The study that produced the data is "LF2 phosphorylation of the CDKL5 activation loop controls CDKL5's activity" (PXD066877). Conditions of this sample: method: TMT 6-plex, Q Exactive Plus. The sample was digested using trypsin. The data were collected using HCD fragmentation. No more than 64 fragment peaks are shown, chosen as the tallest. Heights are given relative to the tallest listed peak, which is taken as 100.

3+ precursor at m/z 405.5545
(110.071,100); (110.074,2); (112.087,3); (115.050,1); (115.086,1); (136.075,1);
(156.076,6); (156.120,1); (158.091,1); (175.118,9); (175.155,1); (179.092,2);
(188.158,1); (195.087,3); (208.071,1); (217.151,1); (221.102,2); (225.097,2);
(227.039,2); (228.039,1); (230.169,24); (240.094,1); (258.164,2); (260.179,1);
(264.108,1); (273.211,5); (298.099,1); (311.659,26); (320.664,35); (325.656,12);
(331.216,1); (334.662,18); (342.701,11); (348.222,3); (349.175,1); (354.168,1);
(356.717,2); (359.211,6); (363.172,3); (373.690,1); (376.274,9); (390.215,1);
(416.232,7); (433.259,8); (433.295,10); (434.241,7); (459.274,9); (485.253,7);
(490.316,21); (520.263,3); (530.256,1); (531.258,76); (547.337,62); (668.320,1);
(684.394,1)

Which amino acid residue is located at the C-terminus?
Lysine, i.e. K.

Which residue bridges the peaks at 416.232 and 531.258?
A difference of 115.026 is observed; it matches aspartate (D), residue mass 115.027.

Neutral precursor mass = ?
Take the m/z, subtract 1.00728, multiply what remains by 3, and you get 1213.642 Da.

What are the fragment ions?
110.071 (immonium H), 115.050 (int(GG)), 195.087 (int(HG)), 217.151 (y2++), 230.169 (cleaved tag), 325.656 (b4-H2O++), 331.216 (a1), 334.662 (b4++), 342.701 (y5++), 354.168 (b5-H2O++), 359.211 (b1), 363.172 (b5++), 376.274 (y1), 416.232 (b2), 433.295 (y2), 490.316 (y3), 531.258 (b3), 547.337 (y4), 668.320 (b4), 684.394 (y5)

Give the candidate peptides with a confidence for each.
[+229.1629]-EGDHGGGK[+229.1629]
Confidence: very strong

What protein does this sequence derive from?
Dynein regulatory complex protein 1 (DRC1, P0DL09), residues 30 to 37.

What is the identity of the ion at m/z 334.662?
The annotation at m/z 334.662 is b4++, which stands for the first 4 residues (EGDH), charge 2+.